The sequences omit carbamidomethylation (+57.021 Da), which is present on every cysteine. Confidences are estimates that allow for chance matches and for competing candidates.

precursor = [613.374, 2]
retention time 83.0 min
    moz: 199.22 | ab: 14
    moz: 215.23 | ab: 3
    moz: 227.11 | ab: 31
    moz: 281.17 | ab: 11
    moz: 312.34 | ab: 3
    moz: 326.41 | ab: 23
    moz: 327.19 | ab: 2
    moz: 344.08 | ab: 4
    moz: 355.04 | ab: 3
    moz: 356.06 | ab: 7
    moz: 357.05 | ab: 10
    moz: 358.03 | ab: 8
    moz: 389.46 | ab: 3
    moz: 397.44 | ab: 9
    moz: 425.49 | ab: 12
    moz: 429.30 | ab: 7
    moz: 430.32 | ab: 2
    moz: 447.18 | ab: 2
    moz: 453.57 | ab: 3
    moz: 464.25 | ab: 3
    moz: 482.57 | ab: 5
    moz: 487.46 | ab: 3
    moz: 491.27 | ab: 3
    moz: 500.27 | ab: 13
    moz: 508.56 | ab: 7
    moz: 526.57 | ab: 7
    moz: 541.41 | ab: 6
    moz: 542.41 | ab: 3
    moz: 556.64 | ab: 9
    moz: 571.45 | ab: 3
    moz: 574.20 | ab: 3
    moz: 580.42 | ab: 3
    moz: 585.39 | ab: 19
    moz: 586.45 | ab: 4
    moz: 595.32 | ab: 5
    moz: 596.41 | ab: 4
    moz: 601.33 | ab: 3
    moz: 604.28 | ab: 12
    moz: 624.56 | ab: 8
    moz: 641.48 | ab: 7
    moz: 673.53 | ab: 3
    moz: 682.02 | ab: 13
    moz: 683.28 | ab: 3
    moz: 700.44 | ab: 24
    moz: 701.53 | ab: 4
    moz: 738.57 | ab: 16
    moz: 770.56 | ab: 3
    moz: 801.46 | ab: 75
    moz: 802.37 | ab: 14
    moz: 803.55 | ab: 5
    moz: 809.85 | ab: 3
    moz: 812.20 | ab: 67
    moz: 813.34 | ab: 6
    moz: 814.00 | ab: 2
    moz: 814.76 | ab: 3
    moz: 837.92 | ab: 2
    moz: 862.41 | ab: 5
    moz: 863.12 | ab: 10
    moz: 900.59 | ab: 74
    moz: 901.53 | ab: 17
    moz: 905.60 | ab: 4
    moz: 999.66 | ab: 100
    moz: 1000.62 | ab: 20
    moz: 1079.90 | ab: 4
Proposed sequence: ILVVTDPVLEK [confident, 99%]
Molecular formula: C57H100N12O17
Share of listed intensity explained: 65%
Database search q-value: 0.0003
Protein's organism: Thermaerobacillus caldiproteolyticus
Precursor neutral mass: 1224.733 Da
Fragment annotation: a2 = 199.22, b2 = 227.11, b3 = 326.41, y3 = 389.46, a4 = 397.44, b4 = 425.49, y9^2 = 500.27, b5 = 526.57, y5 = 585.39, y5 isotope = 586.45, prec-H2O^2 = 604.28, b6 = 641.48, y6 = 700.44, y6 isotope = 701.53, b7 = 738.57, y7 = 801.46, y7 isotope = 802.37, y8 = 900.59, y8 isotope = 901.53, y9 = 999.66, y9 isotope = 1000.62

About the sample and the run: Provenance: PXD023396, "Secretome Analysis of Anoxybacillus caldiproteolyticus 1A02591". The sample was obtained from Thermaerobacillus caldiproteolyticus. Conditions of this sample: strain: 1A02591; material: culture supernatant (secretome); medium: casein medium (0.3% casein, 0.2% yeast extract, artificial seawater, pH 7.5); time: 12 h growth at 55°C; extract: TCA/acetone precipitated proteins, trypsin digest; genome: JAEILW000000000. Enzymatic digestion was performed using trypsin. MS instrument: LTQ Orbitrap Elite | fragmentation: CID. MS2 resolution: low (0.5 m/z tolerance).